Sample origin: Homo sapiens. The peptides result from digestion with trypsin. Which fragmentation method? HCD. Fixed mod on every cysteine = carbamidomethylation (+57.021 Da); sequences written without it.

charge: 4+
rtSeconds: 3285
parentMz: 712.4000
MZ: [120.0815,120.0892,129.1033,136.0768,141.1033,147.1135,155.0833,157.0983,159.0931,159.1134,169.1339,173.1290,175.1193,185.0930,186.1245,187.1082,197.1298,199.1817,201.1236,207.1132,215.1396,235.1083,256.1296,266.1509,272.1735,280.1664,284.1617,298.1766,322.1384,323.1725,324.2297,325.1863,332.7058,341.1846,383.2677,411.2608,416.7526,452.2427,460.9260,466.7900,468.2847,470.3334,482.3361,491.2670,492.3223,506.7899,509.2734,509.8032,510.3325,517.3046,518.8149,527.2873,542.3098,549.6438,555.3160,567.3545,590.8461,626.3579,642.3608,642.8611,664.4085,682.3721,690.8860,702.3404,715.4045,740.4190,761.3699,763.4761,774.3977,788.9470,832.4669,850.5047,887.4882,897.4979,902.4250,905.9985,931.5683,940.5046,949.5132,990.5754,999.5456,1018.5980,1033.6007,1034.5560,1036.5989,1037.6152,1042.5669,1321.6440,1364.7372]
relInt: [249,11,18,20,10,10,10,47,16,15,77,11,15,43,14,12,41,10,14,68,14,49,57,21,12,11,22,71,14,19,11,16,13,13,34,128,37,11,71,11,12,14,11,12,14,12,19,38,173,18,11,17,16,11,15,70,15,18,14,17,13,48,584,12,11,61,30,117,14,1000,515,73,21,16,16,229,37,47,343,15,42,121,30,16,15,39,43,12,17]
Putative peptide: SPLLVGPVSVSFSPVPSLAEIVERNPR
Estimated probability: 0.98
Modified residues: none | Theoretical neutral mass: 2845.5702 Da | Taxon: Homo sapiens | Observed mass: 2845.571 Da
Assigned peaks: immonium F (120.0815), int GP (155.0833), a2 (157.0983), int VS-CO (159.1134), int PV-CO (169.1339), int SL-CO (173.1290), y1 (175.1193), b2 (185.0930), int VS (187.1082), int PV (197.1298), int SL (201.1236), int SF-CO (207.1132), int SF (235.1083), int PVS-H2O (266.1509), y2 (272.1735), b3-H2O (280.1664), int PVS (284.1617), b3 (298.1766), int SFS (322.1384), int PLL (324.2297), int GPVS (341.1846), a4 (383.2677), b4 (411.2608), y12 3+ (460.9260), a5 (482.3361), b5-H2O (492.3223), y8 2+ (506.7899), b5 (510.3325), y4 (542.3098), y15 3+ (555.3160), b6 (567.3545), y11 2+ (642.3608), y11 2+ M+1 (642.8611), b7 (664.4085), y12-NH3 2+ (682.3721), y12 2+ (690.8860), y13 2+ (740.4190), b8 (763.4761), y14 2+ (788.9470), y15 2+ (832.4669), b9 (850.5047), y16-NH3 2+ (897.4979), y16 2+ (905.9985), b10-H2O (931.5683), y17-H2O 2+ (940.5046), y17 2+ (949.5132), b11-H2O (1018.5980), b11 (1036.5989), y19 2+ (1042.5669)